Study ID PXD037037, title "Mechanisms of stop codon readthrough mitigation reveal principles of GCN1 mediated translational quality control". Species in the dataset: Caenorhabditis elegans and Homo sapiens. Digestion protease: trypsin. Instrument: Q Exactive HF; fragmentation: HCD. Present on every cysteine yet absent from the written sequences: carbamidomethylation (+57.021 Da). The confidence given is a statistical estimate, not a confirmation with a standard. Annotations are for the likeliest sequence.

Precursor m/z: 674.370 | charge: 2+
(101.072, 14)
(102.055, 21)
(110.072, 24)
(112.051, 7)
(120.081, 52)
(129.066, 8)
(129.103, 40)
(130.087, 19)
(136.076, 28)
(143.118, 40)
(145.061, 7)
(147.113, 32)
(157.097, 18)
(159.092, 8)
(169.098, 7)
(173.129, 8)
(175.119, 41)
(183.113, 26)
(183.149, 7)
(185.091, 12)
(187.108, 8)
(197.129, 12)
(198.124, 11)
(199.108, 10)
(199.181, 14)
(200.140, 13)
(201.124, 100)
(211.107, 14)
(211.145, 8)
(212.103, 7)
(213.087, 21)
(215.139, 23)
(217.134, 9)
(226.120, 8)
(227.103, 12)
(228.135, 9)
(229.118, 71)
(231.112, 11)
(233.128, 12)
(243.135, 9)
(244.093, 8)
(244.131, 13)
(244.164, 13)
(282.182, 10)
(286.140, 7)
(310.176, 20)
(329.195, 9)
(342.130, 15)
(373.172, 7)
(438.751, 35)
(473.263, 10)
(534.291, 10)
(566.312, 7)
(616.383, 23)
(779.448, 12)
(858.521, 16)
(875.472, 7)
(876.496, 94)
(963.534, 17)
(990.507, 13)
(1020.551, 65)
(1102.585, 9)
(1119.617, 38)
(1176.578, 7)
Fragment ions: 175.12 y1; 616.38 y5; 779.45 y6; 876.50 y7; 438.75 y7(2+); 963.53 y8; 1020.55 y9; 1119.62 y10; 229.12 b2; 473.26 y8-H2O(2+); 1102.59 y10-NH3; 211.11 b2-H2O; 310.18 b3-H2O; 102.06 a1; 201.12 a2; 129.10 int. VG-CO; 145.06 int. GS; 157.10 int. VG; 185.09 int. SP; 226.12 int. VGS-H2O; 244.13 int. VGS; 101.07 immonium Q; 136.08 immonium Y
Call: EVVGSPYSQIIR
P(correct): 0.99
Formula: C60H98N16O19
Calculated monoisotopic mass: 1346.7194 Da
Share of listed intensity explained: 56%
Neutral mass: 1346.725 Da